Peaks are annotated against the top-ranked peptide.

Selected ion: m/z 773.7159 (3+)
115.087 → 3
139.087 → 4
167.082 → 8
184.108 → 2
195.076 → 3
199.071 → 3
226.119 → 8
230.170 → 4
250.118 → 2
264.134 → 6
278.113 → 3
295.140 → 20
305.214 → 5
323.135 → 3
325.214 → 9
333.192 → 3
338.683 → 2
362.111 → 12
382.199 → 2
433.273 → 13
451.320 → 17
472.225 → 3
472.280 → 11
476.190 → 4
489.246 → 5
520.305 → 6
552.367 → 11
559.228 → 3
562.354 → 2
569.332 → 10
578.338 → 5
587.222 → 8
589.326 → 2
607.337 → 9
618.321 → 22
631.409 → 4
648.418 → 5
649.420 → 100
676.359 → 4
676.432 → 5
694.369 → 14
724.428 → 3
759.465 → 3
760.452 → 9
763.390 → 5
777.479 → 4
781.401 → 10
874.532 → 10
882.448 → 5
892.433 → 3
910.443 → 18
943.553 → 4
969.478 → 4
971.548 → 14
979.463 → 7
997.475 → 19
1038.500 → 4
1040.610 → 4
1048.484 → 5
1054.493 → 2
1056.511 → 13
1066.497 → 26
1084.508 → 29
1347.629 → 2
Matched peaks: 226.12 int(PQ); 305.21 tag ion; 325.21 y3 2+; 362.11 int(PPS[+79.9663]); 433.27 b1; 451.32 y1; 472.28 y6-H3PO4 2+; 520.31 b2; 552.37 y2; 569.33 y8-H3PO4 2+; 587.22 int(PPS[+79.9663]PQ); 589.33 b3-H2O; 607.34 b3; 618.32 y8 2+; 631.41 y3-H2O; 649.42 y3; 676.36 b4-H2O; 694.37 b4; 759.47 y4-H2O; 760.45 y4-NH3; 763.39 b5-H2O; 777.48 y4; 781.40 b5; 874.53 y5; 882.45 a6; 892.43 b6-H2O; 910.44 b6; 943.55 y6-H3PO4; 969.48 a7; 979.46 b7-H2O; 997.48 b7; 1040.61 y7-H3PO4; 1056.51 a8; 1066.50 b8-H2O; 1084.51 b8; 1347.63 b11-H3PO4
Sequence: [+304.2071]-QSSSSESSPPS[+79.9663]PQPTK[+304.2071] (secure, 99%)
Mods: a TMTpro tag on the N-terminus, phosphorylation on S11 and a TMTpro tag on K16; Chemical formula: C82[13C]14H158N21[15N]4O38P; Calculated monoisotopic mass: 2318.1288 Da; Error: -1.3 ppm; Explained intensity: 77%; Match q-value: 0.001; Termini: one end was not made by the enzyme; Stretches of unproven order: P9-S11

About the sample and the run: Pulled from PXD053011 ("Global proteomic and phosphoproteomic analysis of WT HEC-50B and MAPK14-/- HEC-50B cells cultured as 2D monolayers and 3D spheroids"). The sample was prepared from Homo sapiens. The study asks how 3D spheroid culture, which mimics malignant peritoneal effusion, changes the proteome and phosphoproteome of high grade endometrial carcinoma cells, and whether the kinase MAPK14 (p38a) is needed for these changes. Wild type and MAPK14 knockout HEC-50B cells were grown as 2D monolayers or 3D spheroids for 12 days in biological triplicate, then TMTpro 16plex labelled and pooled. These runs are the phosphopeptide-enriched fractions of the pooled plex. Sample conditions: strain: HEC-50B; material: cells; time: 12 days culture; extract: phosphopeptides (Fe-NTA enrichment); mixed conditions: wild type and MAPK14 knockout, 2D monolayer and 3D spheroid; fraction: 4. Digestion: trypsin. Instrument = Orbitrap Exploris 480; fragmentation = HCD.